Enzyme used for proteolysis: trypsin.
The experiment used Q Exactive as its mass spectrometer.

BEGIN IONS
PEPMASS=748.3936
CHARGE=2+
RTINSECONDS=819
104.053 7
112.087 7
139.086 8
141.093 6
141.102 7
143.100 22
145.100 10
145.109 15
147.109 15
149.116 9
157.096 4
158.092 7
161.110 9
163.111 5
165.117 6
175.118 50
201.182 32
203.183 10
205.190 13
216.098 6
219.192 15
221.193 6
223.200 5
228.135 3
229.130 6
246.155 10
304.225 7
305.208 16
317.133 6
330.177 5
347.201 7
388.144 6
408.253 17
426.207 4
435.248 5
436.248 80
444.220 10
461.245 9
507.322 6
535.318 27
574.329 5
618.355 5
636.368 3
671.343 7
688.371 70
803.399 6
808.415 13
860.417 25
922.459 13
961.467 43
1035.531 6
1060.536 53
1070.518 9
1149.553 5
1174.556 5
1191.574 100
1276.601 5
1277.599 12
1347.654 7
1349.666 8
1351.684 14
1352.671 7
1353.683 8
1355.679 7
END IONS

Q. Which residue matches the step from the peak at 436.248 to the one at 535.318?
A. The separation is 99.070, consistent with valine (V) at residue mass 99.068.

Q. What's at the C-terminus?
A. R, arginine.

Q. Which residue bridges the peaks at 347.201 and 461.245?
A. Delta = 114.044; match: asparagine (N) (residue mass 114.043).

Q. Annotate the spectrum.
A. 175.118 is y(1) +R, 246.155 is y(2) +A, 347.201 is y(3) +T, 461.245 is y(4) +N, 574.329 is y(5) +I, 688.371 is y(6) +N, 803.399 is y(7) +D, 860.417 is y(8) +G, 961.467 is y(9) +T, 1060.536 is y(10) +V, 436.248 is b(1) +(+304.21)-M, 535.318 is b(2) +V, 636.368 is b(3) +T, 808.415 is b(5) +GD, 922.459 is b(6) +N, 158.092 is y(1)-NH3, 229.130 is y(2)-NH3, 330.177 is y(3)-NH3, 444.220 is y(4)-NH3, 671.343 is y(6)-NH3, 618.355 is b(3)-H2O, 408.253 is a(1), 507.322 is a(2), 216.098 is internal NT, 228.135 is internal NI, 388.144 is internal TGDN, 104.053 is imm. M, 112.087 is imm. R-NH3

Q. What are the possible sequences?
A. (+304.21)-MVTGDNINTAR (99%)

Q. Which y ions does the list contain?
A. y1, y2, y3, y4, y5, y6, y7, y8, y9 and y10.

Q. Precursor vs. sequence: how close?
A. The computed m/z is 748.3956; the error is therefore -2.7 ppm.